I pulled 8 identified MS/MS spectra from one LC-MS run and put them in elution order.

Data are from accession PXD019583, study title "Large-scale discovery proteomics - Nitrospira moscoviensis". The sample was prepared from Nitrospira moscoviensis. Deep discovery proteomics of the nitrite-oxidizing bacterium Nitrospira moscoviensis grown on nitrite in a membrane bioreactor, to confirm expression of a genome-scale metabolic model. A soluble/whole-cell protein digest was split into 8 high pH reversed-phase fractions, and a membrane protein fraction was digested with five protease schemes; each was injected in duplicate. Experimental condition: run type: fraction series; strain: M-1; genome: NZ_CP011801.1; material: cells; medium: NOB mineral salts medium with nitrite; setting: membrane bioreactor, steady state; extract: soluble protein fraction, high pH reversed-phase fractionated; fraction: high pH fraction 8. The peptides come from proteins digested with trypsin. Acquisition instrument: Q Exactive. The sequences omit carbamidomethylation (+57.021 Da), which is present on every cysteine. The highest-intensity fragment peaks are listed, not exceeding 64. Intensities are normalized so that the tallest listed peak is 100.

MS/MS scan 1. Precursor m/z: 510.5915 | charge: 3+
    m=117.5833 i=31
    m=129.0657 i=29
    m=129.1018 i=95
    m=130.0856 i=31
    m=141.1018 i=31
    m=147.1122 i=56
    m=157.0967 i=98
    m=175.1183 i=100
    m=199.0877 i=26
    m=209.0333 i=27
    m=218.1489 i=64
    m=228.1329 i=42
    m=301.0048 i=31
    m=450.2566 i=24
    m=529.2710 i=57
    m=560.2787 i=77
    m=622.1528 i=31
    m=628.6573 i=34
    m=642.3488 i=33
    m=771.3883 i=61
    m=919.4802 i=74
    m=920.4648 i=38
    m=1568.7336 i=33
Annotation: y1 = 175.1183 | b5 = 529.2710 | y5 = 560.2787 | b6 = 642.3488 | b7 = 771.3883
Candidate: SRGEVLEAQAQADR
Conf.: 90%
Intensity explained: 29% | Source protein: Putative Outer membrane efflux protein (NITMOv2_4293, A0A0K2GI97) | Residues whose order the peaks leave open: S1-V5, A8-Q9, A10-D13

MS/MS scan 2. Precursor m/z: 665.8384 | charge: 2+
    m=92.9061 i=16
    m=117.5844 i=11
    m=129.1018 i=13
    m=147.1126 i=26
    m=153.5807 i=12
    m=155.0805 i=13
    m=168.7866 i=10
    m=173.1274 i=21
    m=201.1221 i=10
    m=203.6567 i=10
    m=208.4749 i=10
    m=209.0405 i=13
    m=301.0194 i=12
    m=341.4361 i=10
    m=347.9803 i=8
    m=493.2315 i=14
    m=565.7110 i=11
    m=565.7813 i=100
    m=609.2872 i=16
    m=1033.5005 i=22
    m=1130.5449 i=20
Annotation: y1-H2O = 129.1018 | y1 = 147.1126 | PG internal = 155.0805 | a2 = 173.1274 | b2 = 201.1221 | y10++ = 565.7813 | y11++ = 609.2872 | y9 = 1033.5005 | y10 = 1130.5449
Candidate: ISPGTADRWAEK
Conf.: 90%
Intensity explained: 64% | Source protein: NADH-quinone oxidoreductase, membrane subunit L (nuoL, A0A0K2G6W3) | Residues whose order the peaks leave open: G4-E11

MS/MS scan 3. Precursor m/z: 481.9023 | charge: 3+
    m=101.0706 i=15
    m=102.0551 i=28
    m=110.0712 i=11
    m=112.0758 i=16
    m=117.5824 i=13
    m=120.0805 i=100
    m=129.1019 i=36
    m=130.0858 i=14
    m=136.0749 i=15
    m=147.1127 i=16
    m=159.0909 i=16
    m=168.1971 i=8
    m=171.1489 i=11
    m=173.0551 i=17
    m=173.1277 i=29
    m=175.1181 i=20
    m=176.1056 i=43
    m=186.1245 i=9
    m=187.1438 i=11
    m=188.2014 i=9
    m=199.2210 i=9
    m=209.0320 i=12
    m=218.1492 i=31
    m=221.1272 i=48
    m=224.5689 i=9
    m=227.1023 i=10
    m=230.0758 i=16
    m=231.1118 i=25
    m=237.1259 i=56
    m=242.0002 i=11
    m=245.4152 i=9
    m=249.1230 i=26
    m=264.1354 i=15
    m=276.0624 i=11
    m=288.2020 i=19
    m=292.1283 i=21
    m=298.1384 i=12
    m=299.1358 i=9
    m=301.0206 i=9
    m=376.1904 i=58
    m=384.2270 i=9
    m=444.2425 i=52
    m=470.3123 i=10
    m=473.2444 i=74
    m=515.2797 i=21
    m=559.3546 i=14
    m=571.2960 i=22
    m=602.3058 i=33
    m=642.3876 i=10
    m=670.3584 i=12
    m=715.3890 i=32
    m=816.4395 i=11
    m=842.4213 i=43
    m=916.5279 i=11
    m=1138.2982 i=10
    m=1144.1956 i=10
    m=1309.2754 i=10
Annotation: imm(E) = 102.0551 | imm(W) = 159.0909 | y1 = 175.1181 | y5++ = 237.1259 | PGGS internal = 299.1358 | y4 = 376.1904 | y5 = 473.2444 | b4 = 571.2960 | b5 = 670.3584
Candidate: WRDLVGDEPGGSR
Conf.: 99%
Intensity explained: 24% | Source protein: histidine kinase (NITMOv2_3002, A0A0K2GFP7) | Residues whose order the peaks leave open: W1-L4, G6-E8, G10-S12

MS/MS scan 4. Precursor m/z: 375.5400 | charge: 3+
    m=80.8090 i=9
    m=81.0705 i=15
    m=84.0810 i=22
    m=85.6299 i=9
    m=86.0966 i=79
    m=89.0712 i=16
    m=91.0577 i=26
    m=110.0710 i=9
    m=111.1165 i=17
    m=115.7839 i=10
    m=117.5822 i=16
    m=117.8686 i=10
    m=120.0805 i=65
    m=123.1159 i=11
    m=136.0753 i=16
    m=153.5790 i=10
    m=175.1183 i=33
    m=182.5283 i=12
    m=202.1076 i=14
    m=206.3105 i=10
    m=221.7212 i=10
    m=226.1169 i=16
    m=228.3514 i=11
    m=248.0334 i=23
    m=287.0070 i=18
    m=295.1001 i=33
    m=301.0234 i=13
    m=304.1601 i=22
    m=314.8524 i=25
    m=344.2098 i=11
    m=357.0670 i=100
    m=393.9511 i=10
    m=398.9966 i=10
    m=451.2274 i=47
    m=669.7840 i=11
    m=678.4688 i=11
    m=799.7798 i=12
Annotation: imm(K-NH3) = 84.0810 | imm(L/I) = 86.0966 | imm(F) = 120.0805 | y1 = 175.1183 | y3++ = 226.1169 | y2 = 304.1601 | y3 = 451.2274
Candidate: DKIFGLFER
Conf.: 90%
Intensity explained: 36% | Source protein: histidine kinase (NITMOv2_1523, A0A0K2GAI2) | Residues whose order the peaks leave open: D1-L6

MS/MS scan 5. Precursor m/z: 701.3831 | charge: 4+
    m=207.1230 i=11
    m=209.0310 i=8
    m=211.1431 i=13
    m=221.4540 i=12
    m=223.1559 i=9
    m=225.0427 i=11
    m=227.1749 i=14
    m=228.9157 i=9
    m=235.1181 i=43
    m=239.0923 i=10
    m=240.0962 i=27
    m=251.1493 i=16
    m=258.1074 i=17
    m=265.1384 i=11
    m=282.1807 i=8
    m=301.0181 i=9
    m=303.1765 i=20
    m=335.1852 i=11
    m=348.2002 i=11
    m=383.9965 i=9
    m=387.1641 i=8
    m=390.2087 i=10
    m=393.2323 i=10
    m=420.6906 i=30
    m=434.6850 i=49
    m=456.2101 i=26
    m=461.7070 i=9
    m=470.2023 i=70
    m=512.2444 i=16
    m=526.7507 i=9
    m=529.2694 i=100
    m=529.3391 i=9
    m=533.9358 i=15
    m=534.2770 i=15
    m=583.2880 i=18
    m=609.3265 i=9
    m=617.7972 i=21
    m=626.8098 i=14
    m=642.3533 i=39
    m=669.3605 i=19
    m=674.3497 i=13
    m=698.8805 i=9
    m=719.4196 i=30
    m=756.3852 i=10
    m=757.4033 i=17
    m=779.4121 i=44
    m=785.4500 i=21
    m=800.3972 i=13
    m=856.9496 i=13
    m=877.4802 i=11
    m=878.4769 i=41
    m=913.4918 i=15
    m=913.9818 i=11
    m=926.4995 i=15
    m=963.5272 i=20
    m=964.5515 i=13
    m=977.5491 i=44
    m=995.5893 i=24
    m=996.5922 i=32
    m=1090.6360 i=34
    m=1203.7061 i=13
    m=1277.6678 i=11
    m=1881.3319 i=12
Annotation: PH-CO internal = 207.1230 | LP internal = 211.1431 | HL-CO internal = 223.1559 | IL internal = 227.1749 | PH internal = 235.1181 | EAG-H2O internal = 240.0962 | HL internal = 251.1493 | EAG internal = 258.1074 | y5++ = 265.1384 | y3 = 303.1765 | LPH internal = 348.2002 | y7++ = 390.2087 | b9++ = 434.6850 | b10++ = 470.2023 | y5-NH3 = 512.2444 | b11++ = 526.7507 | y5 = 529.2694 | b16+++ = 533.9358 | b12++ = 583.2880 | b18+++ = 609.3265 | b13-H2O++ = 617.7972 | b13++ = 626.8098 | y6 = 642.3533 | b14-H2O++ = 674.3497 | y13++ = 719.4196 | y7 = 779.4121 | b16++ = 800.3972 | b17++ = 856.9496 | y25+++ = 877.4802 | y8 = 878.4769 | b18++ = 913.4918 | y9 = 977.5491 | y10 = 1090.6360 | y11 = 1203.7061
Candidate: ATSGHGYGHAILSLPHLLVVHLPEAGR
Conf.: 99%
Intensity explained: 67% | Source protein: Uncharacterized protein (NITMOv2_4502, A0A0K2GIW1) | Residues whose order the peaks leave open: A1-T2, S3-H9, P15-H16, P23-E24, A25-R27

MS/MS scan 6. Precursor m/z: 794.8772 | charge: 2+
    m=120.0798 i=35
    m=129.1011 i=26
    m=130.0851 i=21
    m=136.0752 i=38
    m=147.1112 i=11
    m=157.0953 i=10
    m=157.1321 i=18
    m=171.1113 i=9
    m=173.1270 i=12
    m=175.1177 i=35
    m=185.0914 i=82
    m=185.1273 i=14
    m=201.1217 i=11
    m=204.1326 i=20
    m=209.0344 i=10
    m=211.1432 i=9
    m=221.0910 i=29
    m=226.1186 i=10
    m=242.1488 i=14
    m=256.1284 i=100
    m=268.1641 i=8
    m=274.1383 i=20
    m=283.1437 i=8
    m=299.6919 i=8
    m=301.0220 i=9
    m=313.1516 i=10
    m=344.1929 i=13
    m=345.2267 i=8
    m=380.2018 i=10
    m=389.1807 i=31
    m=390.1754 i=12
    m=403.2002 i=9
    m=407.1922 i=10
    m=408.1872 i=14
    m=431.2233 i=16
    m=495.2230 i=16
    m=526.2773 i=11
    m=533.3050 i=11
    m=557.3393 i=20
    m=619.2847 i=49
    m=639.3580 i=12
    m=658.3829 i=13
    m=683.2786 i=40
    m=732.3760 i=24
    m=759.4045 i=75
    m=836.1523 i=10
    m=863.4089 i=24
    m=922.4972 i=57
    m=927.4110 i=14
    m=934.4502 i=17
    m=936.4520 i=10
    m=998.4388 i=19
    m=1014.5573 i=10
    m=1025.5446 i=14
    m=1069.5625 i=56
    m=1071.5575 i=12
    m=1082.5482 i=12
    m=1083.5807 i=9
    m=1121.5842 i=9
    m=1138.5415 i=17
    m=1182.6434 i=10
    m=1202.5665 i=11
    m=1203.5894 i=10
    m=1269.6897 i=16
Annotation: imm(F) = 120.0798 | y1-H2O = 129.1011 | y1-NH3 = 130.0851 | y1 = 147.1112 | b2-H2O = 185.0914 | y2 = 204.1326 | ALG internal = 242.1488 | b3-H2O = 256.1284 | b3 = 274.1383 | y4-CH4SO = 344.1929 | IGMS internal = 389.1807 | y8-NH3++ = 390.1754 | y4 = 408.1872 | y5-CH4SO = 431.2233 | y5 = 495.2230 | y7-CH4SO = 619.2847 | y7 = 683.2786 | y9-CH4SO = 863.4089 | y9 = 927.4110 | y10 = 998.4388
Candidate: TTALGFAMIGMSGM(ox)GK
Conf.: 99%
Intensity explained: 44% | Source protein: Putative Tn7-like transposition protein C (NITMOv2_0118, A0A0K2G6J0) | Residues whose order the peaks leave open: T1-A3, L4-F6, M8-I9, G10-M11, G13-M14
Probable second peptide in the scan: YGVSIFYTTPTAIR, charge 2, m/z 794.92; its peaks: y1 = 175.1177 | b2 = 221.0910 | b4 = 407.1922 | y5 = 557.3393 | y6 = 658.3829 | y8 = 922.4972 | y9 = 1069.5625 | y10 = 1182.6434

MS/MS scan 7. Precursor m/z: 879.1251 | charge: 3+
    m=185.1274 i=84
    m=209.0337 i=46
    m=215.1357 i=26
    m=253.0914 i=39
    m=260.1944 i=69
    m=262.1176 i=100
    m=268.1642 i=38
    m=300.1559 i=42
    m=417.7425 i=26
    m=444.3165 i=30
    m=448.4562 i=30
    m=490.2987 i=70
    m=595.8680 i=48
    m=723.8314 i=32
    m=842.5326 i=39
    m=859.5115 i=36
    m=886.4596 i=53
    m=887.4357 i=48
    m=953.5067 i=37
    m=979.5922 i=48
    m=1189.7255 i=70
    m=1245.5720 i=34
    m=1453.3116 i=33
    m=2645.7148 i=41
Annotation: b2 = 185.1274 | y2 = 260.1944 | y4 = 444.3165 | y9++ = 490.2987 | b13++ = 723.8314 | y8 = 842.5326 | y9 = 979.5922 | y11 = 1189.7255
Candidate: IAFSGCLHDCALTPIHDIGLLALK
Conf.: 90%
Intensity explained: 40% | Source protein: Putative Sulfite reductase, contains SirA-like domain (NITMOv2_0334, A0A0K2G838) | Residues whose order the peaks leave open: I1-A2, F3-T13, P14-I15, D17-L20, L21-A22, L23-K24

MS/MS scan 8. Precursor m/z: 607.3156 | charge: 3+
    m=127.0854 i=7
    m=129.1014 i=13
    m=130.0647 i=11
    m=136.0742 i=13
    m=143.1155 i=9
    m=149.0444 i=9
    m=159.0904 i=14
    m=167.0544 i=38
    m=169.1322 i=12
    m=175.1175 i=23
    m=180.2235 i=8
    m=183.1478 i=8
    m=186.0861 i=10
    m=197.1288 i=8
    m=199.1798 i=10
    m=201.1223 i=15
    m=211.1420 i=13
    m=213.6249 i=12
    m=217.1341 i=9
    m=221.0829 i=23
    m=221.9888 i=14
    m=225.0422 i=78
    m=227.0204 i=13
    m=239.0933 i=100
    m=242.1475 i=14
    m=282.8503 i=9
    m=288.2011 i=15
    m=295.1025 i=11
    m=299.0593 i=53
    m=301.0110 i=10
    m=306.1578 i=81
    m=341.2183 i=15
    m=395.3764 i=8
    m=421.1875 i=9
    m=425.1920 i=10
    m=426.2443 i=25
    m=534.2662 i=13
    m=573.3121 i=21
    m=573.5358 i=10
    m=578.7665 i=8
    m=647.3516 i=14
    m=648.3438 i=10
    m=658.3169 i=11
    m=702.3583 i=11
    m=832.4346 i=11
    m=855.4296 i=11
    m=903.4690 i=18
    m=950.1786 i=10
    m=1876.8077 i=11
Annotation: y1 = 175.1175 | y2 = 306.1578 | y3 = 421.1875 | y4 = 534.2662 | y5 = 647.3516 | b6-H2O = 658.3169 | y7 = 832.4346 | y8 = 903.4690
Candidate: QFGLTEIQANAILDMR
Conf.: 90%
Intensity explained: 20% | Source protein: DNA gyrase subunit A (gyrA, A0A0K2G694) | Residues whose order the peaks leave open: Q1-Q8, N10-A11
Probable second peptide in the scan: VIQVIGPVVDVEFPPGR, charge 3, m/z 607.68; its peaks: b3 = 341.2183 | y4 = 426.2443 | y5 = 573.3121 | y6 = 702.3583